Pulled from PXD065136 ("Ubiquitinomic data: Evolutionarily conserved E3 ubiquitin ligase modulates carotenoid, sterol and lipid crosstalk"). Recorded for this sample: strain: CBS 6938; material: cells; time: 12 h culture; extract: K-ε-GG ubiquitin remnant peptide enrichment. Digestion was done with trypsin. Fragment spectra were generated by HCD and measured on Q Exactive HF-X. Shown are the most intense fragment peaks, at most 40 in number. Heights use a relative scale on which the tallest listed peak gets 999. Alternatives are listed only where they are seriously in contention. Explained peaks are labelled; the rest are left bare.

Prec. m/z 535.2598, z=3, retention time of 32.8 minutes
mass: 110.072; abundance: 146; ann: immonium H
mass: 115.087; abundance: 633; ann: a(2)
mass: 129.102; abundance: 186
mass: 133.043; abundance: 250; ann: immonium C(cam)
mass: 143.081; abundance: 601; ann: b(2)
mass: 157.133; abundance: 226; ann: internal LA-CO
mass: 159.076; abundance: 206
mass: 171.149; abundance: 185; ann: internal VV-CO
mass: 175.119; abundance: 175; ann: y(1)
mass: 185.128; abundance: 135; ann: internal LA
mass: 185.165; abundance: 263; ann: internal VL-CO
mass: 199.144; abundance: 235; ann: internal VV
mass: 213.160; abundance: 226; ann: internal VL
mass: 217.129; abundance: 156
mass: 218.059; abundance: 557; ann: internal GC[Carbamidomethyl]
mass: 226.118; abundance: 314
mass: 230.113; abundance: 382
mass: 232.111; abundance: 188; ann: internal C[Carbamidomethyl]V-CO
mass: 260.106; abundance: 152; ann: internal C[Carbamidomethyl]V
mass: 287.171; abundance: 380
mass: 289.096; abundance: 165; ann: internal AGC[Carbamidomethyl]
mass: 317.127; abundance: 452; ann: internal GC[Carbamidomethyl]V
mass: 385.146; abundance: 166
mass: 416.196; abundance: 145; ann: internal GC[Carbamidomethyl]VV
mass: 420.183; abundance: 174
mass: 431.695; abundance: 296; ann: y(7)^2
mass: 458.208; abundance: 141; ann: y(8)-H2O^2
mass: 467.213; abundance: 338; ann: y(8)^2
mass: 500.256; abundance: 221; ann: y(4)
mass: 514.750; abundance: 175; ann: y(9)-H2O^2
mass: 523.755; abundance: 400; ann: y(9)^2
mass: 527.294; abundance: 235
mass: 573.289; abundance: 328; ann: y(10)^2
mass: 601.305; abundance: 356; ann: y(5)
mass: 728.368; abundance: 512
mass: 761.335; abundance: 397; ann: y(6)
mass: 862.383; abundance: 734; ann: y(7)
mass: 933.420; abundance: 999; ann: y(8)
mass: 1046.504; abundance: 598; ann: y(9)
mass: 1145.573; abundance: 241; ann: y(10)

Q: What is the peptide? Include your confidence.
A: AAGC[Carbamidomethyl]VVLATC[Carbamidomethyl]TSHTR - 0.99

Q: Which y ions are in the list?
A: y1, y4, y5, y6, y7, y8, y9 and y10.

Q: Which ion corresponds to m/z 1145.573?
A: m/z 1145.573 is labelled y(10), which refers to the last 10 residues (VLATCTSHTR), charge 1+.